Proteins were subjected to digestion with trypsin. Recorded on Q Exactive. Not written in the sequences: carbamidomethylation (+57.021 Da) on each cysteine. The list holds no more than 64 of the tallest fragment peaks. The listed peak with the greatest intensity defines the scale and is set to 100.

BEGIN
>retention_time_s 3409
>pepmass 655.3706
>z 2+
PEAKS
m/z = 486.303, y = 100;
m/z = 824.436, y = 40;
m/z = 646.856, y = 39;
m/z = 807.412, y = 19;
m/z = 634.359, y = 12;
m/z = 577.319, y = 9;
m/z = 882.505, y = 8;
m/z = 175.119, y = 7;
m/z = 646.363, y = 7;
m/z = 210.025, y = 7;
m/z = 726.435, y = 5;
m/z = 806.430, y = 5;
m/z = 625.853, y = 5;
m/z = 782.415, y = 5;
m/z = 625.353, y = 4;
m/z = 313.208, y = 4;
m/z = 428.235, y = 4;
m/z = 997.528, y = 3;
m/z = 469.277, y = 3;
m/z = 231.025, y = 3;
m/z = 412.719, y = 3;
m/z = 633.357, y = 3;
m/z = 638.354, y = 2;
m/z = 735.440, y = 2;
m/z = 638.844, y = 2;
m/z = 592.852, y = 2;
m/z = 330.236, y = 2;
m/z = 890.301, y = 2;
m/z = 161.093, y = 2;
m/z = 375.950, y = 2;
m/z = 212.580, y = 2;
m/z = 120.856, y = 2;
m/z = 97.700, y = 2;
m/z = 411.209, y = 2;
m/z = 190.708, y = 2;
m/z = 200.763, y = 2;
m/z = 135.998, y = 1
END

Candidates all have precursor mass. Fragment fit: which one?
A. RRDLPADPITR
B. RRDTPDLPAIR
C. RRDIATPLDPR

A, peptide RRDLPADPITR. Match counts for b and y ions: 9 for A, 6 for B and 6 for C.

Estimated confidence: 0.99
Marked peaks: [(175.12, "y1"), (313.21, "b2"), (411.21, "b3-NH3"), (412.72, "b7²⁺"), (428.24, "b3"), (469.28, "y4-NH3"), (486.30, "y4"), (577.32, "y10²⁺"), (646.36, "prec-H2O²⁺"), (646.86, "prec-NH3²⁺"), (806.43, "b7-H2O"), (807.41, "b7-NH3"), (824.44, "b7"), (882.51, "y8"), (997.53, "y9")]